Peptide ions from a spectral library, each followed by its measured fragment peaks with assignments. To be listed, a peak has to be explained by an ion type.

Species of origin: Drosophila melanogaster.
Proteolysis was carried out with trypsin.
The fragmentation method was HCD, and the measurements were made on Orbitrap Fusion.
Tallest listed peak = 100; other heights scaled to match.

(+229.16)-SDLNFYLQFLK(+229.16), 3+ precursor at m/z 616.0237
(659.356 100) (b4+),
(806.425 84) (b5+),
(376.276 65) (y1+),
(136.076 63) (imm(Y)),
(489.360 59) (y2+),
(636.428 51) (y3+),
(120.081 46) (imm(F)),
(969.488 31) (b6+),
(778.430 27) (a5+),
(764.487 23) (y4+),
(432.229 23) (b2+),
(230.170 18) (cleaved tag),
(545.313 17) (b3+),
(747.459 13) (y4-NH3+),
(941.493 10) (a6+),
(877.571 9) (y5+),
(631.361 7) (a4+),
(242.150 7) (int LQ),
(1083.575 7) (b7+ isotope),
(1082.572 6) (b7+),
(249.160 4) (int YL-CO),
(746.477 4) (y4-H2O+),
(248.139 3) (int QF-CO),
(1211.634 3) (b8+ isotope),
(283.144 3) (int FY-CO),
(277.155 2) (int YL),
(317.202 2) (b1+),
(389.218 2) (int LQF),
(952.462 2) (b6-NH3+),
(276.134 2) (int QF),
(1210.631 2) (b8+),
(517.318 2) (a3+),
(1055.581 2) (a7+ isotope),
(359.249 1) (y1-NH3+),
(1054.577 1) (a7+),
(311.139 1) (int FY),
(788.414 1) (b5-H2O+)
How sure: secure

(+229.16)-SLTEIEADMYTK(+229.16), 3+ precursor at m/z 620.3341
(660.378 100) (b4+),
(477.324 82) (y2+),
(640.388 51) (y3+),
(376.276 43) (y1+),
(773.463 38) (b5+),
(1089.573 25) (b8+ isotope),
(1088.570 25) (b8+),
(230.170 20) (cleaved tag),
(136.076 19) (imm(Y)),
(902.506 16) (b6+),
(531.335 15) (b3+),
(430.287 11) (b2+),
(771.430 10) (y4+),
(632.383 10) (a4+),
(298.104 7) (int EAD-H2O),
(886.457 7) (y5+),
(622.378 7) (y3-H2O+),
(243.134 7) (int EI),
(513.324 7) (b3-H2O+),
(317.203 7) (b1+),
(642.367 6) (b4-H2O+),
(745.468 5) (a5+),
(316.114 5) (int EAD),
(957.494 3) (y6+),
(973.543 3) (b7+),
(215.139 3) (int LT),
(459.314 3) (y2-H2O+),
(402.292 3) (a2+),
(874.511 2) (a6+),
(755.453 2) (b5-H2O+),
(753.419 2) (y4-H2O+),
(265.119 2) (int YT),
(197.129 2) (int LT-H2O),
(429.199 2) (int IEAD),
(237.124 2) (int YT-CO),
(187.072 2) (int AD),
(1071.563 2) (b8-H2O+ isotope),
(1070.562 1) (b8-H2O+),
(503.340 1) (a3+)
How sure: secure

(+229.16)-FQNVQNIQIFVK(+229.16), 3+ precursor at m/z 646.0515
(622.413 100) (y3+),
(619.341 89) (b3+),
(376.276 69) (y1+),
(718.409 65) (b4+),
(960.511 64) (b6+),
(475.344 58) (y2+),
(735.497 47) (y4+),
(846.468 45) (b5+),
(505.298 28) (b2+),
(863.556 26) (y5+),
(230.170 23) (cleaved tag),
(690.414 20) (a4+),
(377.239 14) (b1+),
(1073.595 13) (b7+),
(846.529 12) (y5-NH3+),
(243.109 11) (int QN),
(200.139 10) (int VQ-CO),
(242.150 10) (int IQ),
(120.081 9) (imm(F)),
(591.346 8) (a3+),
(932.517 8) (a6+),
(228.134 7) (int VQ),
(1201.654 7) (b8+),
(214.155 6) (int IQ-CO),
(356.193 6) (int QNI),
(943.485 5) (b6-NH3+),
(818.473 5) (a5+),
(1045.600 3) (a7+),
(349.244 3) (a1+),
(976.640 3) (y6+),
(342.177 2) (int QNV)
How sure: secure

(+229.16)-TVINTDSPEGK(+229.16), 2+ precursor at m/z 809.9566
(230.170 100) (cleaved tag),
(746.424 78) (y5+),
(430.286 66) (b2+),
(873.488 59) (b6+),
(331.218 55) (b1+),
(659.392 55) (y4+),
(433.297 42) (y2+),
(543.370 38) (b3+),
(1076.541 29) (y8+),
(657.413 23) (b4+),
(376.275 21) (y1+),
(402.291 21) (a2+),
(960.520 19) (b7+),
(962.499 18) (y7+),
(1189.625 18) (y9+),
(861.452 16) (y6+),
(303.223 15) (a1+),
(801.448 14) (precursor-NH3++),
(800.952 10) (precursor-H2O++),
(515.375 9) (a3+),
(412.275 9) (b2-H2O+),
(758.460 8) (b5+),
(1288.694 7) (y10+),
(1186.614 7) (b9+),
(1059.515 5) (y8-NH3+),
(730.465 5) (a5+),
(629.419 5) (a4+),
(932.525 4) (a7+),
(562.339 4) (y3+),
(855.477 4) (b6-H2O+),
(728.413 3) (y5-H2O+),
(856.460 3) (b6-NH3+),
(942.510 3) (b7-H2O+),
(545.312 3) (y3-NH3+)
How sure: secure

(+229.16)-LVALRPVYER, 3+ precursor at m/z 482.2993
(663.349 100) (y5+),
(513.362 96) (b3+),
(175.120 94) (y1+),
(442.325 59) (b2+),
(343.256 41) (b1+),
(230.171 37) (cleaved tag),
(391.778 34) (b5++),
(467.227 30) (y3+),
(489.838 21) (b7++),
(169.134 20) (int PV-CO),
(136.076 20) (imm(Y)),
(626.448 19) (b4+),
(566.296 18) (y4+),
(551.825 15) (y9++),
(315.260 15) (a1+),
(158.093 14) (y1-NH3+),
(197.129 14) (int PV),
(157.134 14) (int AL-CO),
(635.896 14) (b9++),
(765.523 13) (b5-NH3+),
(571.371 13) (b8++),
(450.200 13) (y3-NH3+),
(332.178 12) (y5++),
(185.129 12) (int AL),
(986.549 10) (y8-NH3+),
(293.114 10) (int YE),
(802.426 9) (y6-NH3+),
(646.322 9) (y5-NH3+),
(401.716 7) (y6-NH3++),
(287.136 7) (y2-NH3+),
(360.193 7) (int PVY),
(265.119 7) (int YE-CO),
(304.163 7) (y2+),
(414.330 6) (a2+),
(502.290 6) (y8++),
(915.511 6) (y7-NH3+),
(485.366 6) (a3+),
(440.302 5) (b6++),
(284.198 4) (int VAL),
(489.236 4) (int PVYE),
(157.109 4) (y1-H2O+),
(431.791 4) (b6-NH3++),
(598.453 4) (a4+),
(1085.613 3) (y9-NH3+)
How sure: secure

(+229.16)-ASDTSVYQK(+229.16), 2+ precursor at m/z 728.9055
(230.170 100) (cleaved tag),
(503.266 66) (b3+),
(691.346 45) (b5+),
(667.398 42) (y3+),
(790.414 38) (b6+),
(376.276 38) (y1+),
(504.334 28) (y2+),
(954.546 23) (y6+),
(301.207 22) (b1+),
(953.478 22) (b7+),
(762.420 19) (a6+),
(273.212 18) (a1+),
(604.314 18) (b4+),
(1081.536 13) (b8+),
(853.498 12) (y5+),
(1156.605 11) (y8+),
(673.335 11) (b5-H2O+),
(388.239 11) (b2+),
(766.466 10) (y4+),
(663.351 9) (a5+),
(772.404 9) (b6-H2O+),
(925.483 6) (a7+),
(487.308 6) (y2-NH3+),
(719.901 5) (precursor-H2O++),
(136.076 5) (imm(Y)),
(1069.573 5) (y7+),
(360.244 4) (a2+),
(1053.542 4) (a8+),
(576.319 3) (a4+),
(486.323 2) (y2-H2O+),
(485.255 2) (b3-H2O+)
How sure: secure